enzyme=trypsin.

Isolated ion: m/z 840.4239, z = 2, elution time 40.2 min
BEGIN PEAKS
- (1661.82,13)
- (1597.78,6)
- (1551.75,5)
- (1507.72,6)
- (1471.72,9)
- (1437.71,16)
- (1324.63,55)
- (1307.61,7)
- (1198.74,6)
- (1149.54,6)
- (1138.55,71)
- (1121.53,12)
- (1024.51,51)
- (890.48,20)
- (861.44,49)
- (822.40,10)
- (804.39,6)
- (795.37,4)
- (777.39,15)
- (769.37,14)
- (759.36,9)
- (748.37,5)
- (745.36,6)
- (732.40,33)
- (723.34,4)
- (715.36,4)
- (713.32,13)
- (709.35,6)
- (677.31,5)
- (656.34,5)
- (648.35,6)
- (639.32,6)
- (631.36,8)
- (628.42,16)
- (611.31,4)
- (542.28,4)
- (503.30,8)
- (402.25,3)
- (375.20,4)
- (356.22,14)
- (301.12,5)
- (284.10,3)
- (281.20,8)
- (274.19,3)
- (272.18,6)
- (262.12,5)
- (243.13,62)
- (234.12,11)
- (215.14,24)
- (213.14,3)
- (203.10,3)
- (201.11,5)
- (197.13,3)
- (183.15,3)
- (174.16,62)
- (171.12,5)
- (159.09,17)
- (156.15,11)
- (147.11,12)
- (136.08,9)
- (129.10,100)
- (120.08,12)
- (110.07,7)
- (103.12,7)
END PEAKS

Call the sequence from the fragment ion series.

The 2+ precursor at m/z 840.4239 corresponds to a neutral mass of 1678.833 Da.

Here is the y series, read from the C-terminus and starting from water plus a proton (19.018):
y2 274.19: +255.17 = a gap consistent with R + V
y3 402.25: +128.06 = Q
y4 503.30: +101.05 = T
y5 631.36: +128.06 = Q
y6 732.40: +101.04 = T
y7 861.44: +129.04 = E
y8 1024.51: +163.07 = Y
y9 1138.55: +114.04 = N
y10 1324.63: +186.08 = W
y11 1437.71: +113.08 = L/I
From the final y ion to the full peptide (MH+): 242.13 = a gap consistent with E + L/I, or K + N

b series, read from the N-terminus, starting from a proton (1.007):
b2 243.13: +242.12 = a gap consistent with E + L/I, or K + N
b3 356.22: +113.09 = L/I
b5 656.34: +300.12 = a gap consistent with H + Y, or N + W

Putting the steps together: [242.12 Da]LWNYETQTQ[255.17 Da]. This is not a full sequence. Read L as L or I.

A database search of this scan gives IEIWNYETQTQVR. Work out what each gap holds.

- IE: calculated 242.127, observed 242.12
- VR: calculated 255.170, observed 255.17
Total: 1678.831 Da calculated, 1678.833 Da from the precursor.

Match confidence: 99%
Fragment annotation:
y9	1138.55
b2	243.13
y10	1324.63
y8	1024.51
y7	861.44
y6	732.40
a2	215.14
W immonium	159.09
y11	1437.71
b3	356.22
y9-NH3	1121.53
Y immonium	136.08
y5	631.36
y4	503.30
y10-NH3	1307.61
b5-NH3	639.32
b5	656.34
y3	402.25
y2	274.19